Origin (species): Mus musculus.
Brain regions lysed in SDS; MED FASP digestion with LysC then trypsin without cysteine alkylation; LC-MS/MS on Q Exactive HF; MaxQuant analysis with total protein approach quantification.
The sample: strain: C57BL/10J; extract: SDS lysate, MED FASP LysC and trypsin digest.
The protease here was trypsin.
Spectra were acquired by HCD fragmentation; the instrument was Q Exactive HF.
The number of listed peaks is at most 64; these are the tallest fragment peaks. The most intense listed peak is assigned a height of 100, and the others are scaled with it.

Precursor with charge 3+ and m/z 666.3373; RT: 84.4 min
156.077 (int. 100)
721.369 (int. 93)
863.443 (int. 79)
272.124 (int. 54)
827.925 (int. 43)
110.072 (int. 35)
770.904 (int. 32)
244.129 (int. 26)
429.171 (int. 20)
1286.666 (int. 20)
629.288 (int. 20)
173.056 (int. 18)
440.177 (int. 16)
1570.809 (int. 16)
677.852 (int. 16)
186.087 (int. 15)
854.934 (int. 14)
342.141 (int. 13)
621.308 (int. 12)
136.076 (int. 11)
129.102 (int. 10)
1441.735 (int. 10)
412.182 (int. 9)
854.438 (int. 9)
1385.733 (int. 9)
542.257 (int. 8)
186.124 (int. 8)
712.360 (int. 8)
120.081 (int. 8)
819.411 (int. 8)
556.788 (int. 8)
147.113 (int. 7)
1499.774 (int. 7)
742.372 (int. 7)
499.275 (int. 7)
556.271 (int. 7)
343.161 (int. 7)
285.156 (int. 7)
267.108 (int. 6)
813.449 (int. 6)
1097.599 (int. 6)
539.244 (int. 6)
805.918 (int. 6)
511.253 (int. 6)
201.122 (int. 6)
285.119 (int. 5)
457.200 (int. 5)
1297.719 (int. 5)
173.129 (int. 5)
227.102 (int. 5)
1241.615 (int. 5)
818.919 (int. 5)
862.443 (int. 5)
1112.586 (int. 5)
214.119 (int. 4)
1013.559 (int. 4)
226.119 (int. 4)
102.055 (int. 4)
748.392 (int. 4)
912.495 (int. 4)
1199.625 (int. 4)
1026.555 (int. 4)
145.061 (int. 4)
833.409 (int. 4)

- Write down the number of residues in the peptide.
  Residues: 19.

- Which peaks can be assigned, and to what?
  {"y1": 156.077, "y2": 285.119, "y3": 342.141, "y4": 429.171, "y5": 542.257, "y6": 629.288, "y7": 742.372, "y9++": 499.275, "y10++": 556.788, "y11": 1241.615, "y11++": 621.308, "y12++": 677.852, "y13": 1441.735, "y13++": 721.369, "y14++": 770.904, "y15++": 827.925, "y16++": 863.443, "b2": 173.056, "b3": 272.124, "b4": 343.161, "b5": 457.200, "b6": 556.271, "y2-H2O": 267.108, "y13-H2O++": 712.360, "y15-H2O++": 818.919, "y15-NH3++": 819.411, "y16-H2O++": 854.438, "y16-NH3++": 854.934, "b5-NH3": 440.177, "b6-NH3": 539.244, "a2": 145.061, "a3": 244.129, "internal SI-CO": 173.129, "internal AN": 186.087, "internal NV-CO": 186.124, "internal SI": 201.122, "internal NV": 214.119, "internal VAN": 285.156, "imm(E)": 102.055, "imm(H)": 110.072}

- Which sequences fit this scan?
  {"DGVANVSIEDRVISLSGEH": 0.99}